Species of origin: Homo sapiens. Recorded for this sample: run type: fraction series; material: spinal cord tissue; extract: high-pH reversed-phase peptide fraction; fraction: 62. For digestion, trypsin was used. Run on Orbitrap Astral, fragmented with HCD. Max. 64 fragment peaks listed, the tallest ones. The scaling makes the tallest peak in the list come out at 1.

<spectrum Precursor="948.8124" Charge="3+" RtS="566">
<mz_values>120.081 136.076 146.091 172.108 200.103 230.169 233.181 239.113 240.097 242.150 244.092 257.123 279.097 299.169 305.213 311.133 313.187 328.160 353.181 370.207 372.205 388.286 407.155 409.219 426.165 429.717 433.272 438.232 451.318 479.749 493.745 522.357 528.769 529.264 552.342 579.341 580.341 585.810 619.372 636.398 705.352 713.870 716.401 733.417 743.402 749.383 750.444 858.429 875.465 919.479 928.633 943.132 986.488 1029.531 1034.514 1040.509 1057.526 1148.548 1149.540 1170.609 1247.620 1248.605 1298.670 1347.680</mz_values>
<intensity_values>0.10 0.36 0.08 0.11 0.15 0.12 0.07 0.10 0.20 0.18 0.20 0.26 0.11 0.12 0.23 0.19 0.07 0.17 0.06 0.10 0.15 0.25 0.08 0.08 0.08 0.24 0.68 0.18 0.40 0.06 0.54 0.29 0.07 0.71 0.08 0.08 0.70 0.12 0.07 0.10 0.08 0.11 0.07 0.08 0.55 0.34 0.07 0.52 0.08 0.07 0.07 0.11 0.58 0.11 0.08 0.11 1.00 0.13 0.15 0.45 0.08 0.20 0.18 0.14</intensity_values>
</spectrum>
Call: [TMTpro]-QFYDQALQQAVVDDDAN[Ammonia-loss]NAK[TMTpro]
Match probability: 60%
Not ruled out: [TMTpro]-QFYDQALQQAVVDDDANN[Ammonia-loss]AK[TMTpro] - 5%
The site of the modification is ambiguous.
Peaks accounted for, taking the likeliest candidate: 1057.53: b6, 580.34: b2, 433.27: b1, 986.49: b5, 743.40: b3, 858.43: b4, 1170.61: b7, 451.32: y1, 136.08: immonium Y, 522.36: y2, 257.12: internal-QQ, 305.21: cleaved tag, 244.09: internal-DQ, 1248.61: y9, 1298.67: b8, 242.15: internal-LQ, 328.16: internal-QQA, 200.10: internal-QA, 1149.54: y8, 1347.68: y10, 299.17: internal-QAV, 1040.51: b6-NH3, 1029.53: a6, 172.11: internal-QA-CO, 943.13: p-NH3^3, 279.10: internal-YD, 370.21: internal-LQQ, 636.40: y3, 120.08: immonium F, 733.42: y4, 407.16: internal-YDQ, 552.34: a2, 1034.51: y7, 426.17: internal-FYD, 619.37: y3-NH3, 313.19: internal-QAL, 919.48: y6